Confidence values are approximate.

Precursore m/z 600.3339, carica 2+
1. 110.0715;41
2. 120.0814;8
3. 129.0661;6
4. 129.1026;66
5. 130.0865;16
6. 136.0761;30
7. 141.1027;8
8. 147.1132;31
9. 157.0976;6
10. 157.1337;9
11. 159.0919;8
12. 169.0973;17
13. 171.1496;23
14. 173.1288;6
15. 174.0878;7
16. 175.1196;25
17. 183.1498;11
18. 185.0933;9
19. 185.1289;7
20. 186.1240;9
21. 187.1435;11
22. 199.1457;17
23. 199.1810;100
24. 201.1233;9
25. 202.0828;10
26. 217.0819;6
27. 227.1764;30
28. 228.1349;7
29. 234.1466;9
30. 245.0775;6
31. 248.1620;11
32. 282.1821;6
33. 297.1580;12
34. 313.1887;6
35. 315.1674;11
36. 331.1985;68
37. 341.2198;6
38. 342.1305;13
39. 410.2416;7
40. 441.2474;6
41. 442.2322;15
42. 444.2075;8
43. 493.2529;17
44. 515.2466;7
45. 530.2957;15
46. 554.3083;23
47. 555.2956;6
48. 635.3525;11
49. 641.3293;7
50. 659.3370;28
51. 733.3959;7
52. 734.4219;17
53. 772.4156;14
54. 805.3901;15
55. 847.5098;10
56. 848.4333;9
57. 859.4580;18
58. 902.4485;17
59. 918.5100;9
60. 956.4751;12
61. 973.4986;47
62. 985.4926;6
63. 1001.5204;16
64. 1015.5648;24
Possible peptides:
- LINSIEAQPSK	99%
Elemental formula: C52H90N14O18
Calculated monoisotopic mass: 1198.6558 Da
Mass error: -2.1 ppm
Matched intensity: 56%
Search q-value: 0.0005
Observed mass: 1198.653 Da
Stretches of unproven order: A7-Q8
Interpreted peaks:
- 147.1132: y1
- 234.1466: y2
- 331.1985: y3
- 530.2957: y5
- 659.3370: y6
- 772.4156: y7
- 859.4580: y8
- 973.4986: y9
- 227.1764: b2
- 341.2198: b3
- 129.1026: y1-H2O
- 130.0865: y1-NH3
- 313.1887: y3-H2O
- 441.2474: y4-H2O
- 442.2322: y4-NH3
- 641.3293: y6-H2O
- 956.4751: y9-NH3
- 410.2416: b4-H2O
- 199.1810: a2
- 157.0976: internal-PS-CO
- 173.1288: internal-SI-CO
- 174.0878: internal-NS-CO
- 185.0933: internal-PS
- 201.1233: internal-SI
- 202.0828: internal-NS
- 228.1349: internal-IN
- 297.1580: internal-AQP
- 315.1674: internal-INS
- 444.2075: internal-NSIE

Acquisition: Enzyme: trypsin. Tandem mass spectra were obtained by HCD.